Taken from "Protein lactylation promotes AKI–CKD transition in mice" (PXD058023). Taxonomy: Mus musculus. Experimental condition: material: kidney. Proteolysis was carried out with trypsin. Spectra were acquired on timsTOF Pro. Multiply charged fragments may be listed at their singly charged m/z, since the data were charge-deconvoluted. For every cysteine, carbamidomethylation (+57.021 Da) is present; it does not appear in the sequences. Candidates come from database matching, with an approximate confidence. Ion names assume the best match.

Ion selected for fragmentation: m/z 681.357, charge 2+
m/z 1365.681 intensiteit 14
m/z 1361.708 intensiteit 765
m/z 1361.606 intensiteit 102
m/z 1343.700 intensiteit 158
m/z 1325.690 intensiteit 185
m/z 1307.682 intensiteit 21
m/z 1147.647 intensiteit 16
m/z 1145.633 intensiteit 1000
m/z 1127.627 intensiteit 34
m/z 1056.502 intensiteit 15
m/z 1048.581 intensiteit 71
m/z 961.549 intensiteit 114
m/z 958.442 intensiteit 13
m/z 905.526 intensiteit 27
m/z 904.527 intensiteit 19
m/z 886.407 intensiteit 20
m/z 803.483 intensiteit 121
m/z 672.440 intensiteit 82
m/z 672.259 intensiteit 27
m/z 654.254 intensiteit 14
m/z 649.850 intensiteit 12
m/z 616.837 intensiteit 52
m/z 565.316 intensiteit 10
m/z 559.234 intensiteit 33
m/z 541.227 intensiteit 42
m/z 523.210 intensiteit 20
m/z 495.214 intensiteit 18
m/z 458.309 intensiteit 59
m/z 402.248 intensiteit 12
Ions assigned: 458.309 = y4, 672.440 = y5, 803.483 = y6, 402.248 = y6(2+), 904.527 = y7, 961.549 = y8, 1048.581 = y9, 1145.633 = y10, 616.837 = y11(2+), 559.234 = b6, 1127.627 = y10-H2O, 541.227 = b6-H2O, 672.259 = b7-H2O, 1056.502 = b10-H2O, 1361.708 = parent
Leading candidate: ESPSGTMK(+86.04)AVLR 90%
Backbone bonds with an ion: 8 of 11
Protein: Acylamino-acid-releasing enzyme (Apeh, Q8R146)
Protein positions: 96-107
Residues the ladder does not order: A9-R12